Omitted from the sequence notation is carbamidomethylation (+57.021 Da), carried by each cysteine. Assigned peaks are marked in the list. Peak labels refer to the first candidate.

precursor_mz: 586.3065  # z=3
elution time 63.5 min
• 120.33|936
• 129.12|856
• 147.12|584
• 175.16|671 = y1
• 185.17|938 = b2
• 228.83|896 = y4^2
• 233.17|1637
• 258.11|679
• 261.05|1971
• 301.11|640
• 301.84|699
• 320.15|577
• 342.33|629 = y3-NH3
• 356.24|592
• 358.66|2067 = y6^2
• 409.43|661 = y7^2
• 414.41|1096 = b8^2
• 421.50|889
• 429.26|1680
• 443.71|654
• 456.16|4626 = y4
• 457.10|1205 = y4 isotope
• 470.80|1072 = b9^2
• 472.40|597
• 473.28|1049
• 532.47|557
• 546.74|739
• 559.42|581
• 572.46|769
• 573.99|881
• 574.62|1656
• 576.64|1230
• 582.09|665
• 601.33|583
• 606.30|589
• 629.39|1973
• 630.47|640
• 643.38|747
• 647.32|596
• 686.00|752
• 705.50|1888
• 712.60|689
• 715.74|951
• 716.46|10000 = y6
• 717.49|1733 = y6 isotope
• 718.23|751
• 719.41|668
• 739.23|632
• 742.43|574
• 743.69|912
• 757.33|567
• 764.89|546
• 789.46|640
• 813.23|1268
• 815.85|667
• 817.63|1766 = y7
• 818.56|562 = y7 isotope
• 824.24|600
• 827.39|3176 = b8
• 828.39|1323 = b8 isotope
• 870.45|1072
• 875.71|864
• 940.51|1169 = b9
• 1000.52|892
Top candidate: LAHEGGFDLTPYPALR
ID confidence: 0.99
Other candidates: -
Mods: none
Precursor error: +1.8 ppm
Intensity explained: 45%
Backbone bonds with an ion: 6 of 15
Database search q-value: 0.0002
Stretches of unproven order: L1-A2, H3-D8, P11-Y12, P13-L15

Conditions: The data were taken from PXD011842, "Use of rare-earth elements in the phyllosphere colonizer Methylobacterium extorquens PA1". The sample comes from Methylorubrum extorquens PA1. Protein digestion was performed with trypsin. Fragmentation was carried out by HCD, with Orbitrap Fusion as the instrument. Fragment m/z values are accurate only to about 0.5.